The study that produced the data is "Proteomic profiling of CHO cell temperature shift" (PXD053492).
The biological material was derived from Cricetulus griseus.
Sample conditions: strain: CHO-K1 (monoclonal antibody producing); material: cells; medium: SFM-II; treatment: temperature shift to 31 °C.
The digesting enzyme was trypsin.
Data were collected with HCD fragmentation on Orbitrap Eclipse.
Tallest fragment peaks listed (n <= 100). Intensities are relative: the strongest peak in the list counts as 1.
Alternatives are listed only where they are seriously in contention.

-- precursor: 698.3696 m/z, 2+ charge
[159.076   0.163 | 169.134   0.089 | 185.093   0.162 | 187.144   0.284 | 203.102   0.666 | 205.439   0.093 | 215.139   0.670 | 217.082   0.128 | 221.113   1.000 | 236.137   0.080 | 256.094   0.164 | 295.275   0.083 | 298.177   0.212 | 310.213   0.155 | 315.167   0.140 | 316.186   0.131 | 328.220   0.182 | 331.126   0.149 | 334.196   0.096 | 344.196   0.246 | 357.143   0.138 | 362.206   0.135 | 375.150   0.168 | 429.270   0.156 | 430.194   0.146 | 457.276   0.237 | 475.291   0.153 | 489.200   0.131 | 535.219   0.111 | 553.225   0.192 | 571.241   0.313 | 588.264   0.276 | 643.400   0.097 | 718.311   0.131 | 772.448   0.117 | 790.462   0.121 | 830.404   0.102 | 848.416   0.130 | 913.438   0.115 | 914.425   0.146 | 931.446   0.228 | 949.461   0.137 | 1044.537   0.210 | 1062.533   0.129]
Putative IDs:
  GTDTNVFITILTT (99%)
Modifications: none; Molecular formula: C62H102N14O22; Calculated mass: 1394.7293 Da; Precursor mass error: -3.3 ppm; Explained intensity: 81%; Cleavages seen: 8 of 12; Observed mass: 1394.725 Da; Termini: one end was not made by the enzyme; Order taken from the database: G1-T2, D3-T4, F7-I8
Peak labels: 221.113 = y2; 334.196 = y3; 159.076 = b2; 375.150 = b4; 489.200 = b5; 588.264 = b6; 848.416 = b8; 949.461 = b9; 1062.533 = b10; 203.102 = y2-H2O; 316.186 = y3-H2O; 429.270 = y4-H2O; 643.400 = y6-H2O; 790.462 = y7-H2O; 256.094 = b3-H2O; 357.143 = b4-H2O; 571.241 = b6-NH3; 718.311 = b7-NH3; 830.404 = b8-H2O; 931.446 = b9-H2O; 1044.537 = b10-H2O; 187.144 = internal IT-CO; 215.139 = internal IT; 217.082 = internal TD; 310.213 = internal ITI-H2O; 315.167 = internal TNV; 328.220 = internal ITI; 331.126 = internal DTN; 344.196 = internal FIT-H2O; 362.206 = internal FIT; 430.194 = internal DTNV; 475.291 = internal FITI